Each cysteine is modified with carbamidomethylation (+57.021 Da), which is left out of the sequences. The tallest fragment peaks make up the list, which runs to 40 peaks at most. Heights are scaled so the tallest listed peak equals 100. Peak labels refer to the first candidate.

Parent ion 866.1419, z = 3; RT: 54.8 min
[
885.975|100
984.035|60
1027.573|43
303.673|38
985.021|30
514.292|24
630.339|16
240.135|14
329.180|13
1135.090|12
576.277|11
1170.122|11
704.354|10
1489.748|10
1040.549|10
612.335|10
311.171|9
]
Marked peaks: b2-H2O at 240.135, b3-H2O at 311.171, b3 at 329.180, y10++ at 514.292, y6 at 576.277, b6-H2O at 612.335, b6 at 630.339, y7 at 704.354, y17++ at 885.975, y19++ at 984.035, y10 at 1027.573, y20++ at 1040.549, y23++ at 1170.122, y14 at 1489.748
Top hit: EKATSLPVPALDAFEPLLKGTGEGR (0.90)
Chemical formula: C116H190N30O37
Monoisotopic mass: 2595.3908 Da
Order taken from the database: E1-K2, T4-S5, P7-V8, P9-L11, D12-E15, P16-L18, G20-R25

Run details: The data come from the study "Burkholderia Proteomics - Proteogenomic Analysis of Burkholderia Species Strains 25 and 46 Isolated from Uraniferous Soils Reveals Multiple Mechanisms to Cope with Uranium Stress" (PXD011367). Species: Burkholderia sp. H5.7(2011). Sample conditions: strain: SRS-46; genome: SAMN08567954; material: cells; treatment: uranyl nitrate; dose: 1000 µM uranium; time: 1 day; medium: 4 M medium with 0.04% yeast extract. The sample was digested using trypsin. MS/MS acquired on Q Exactive.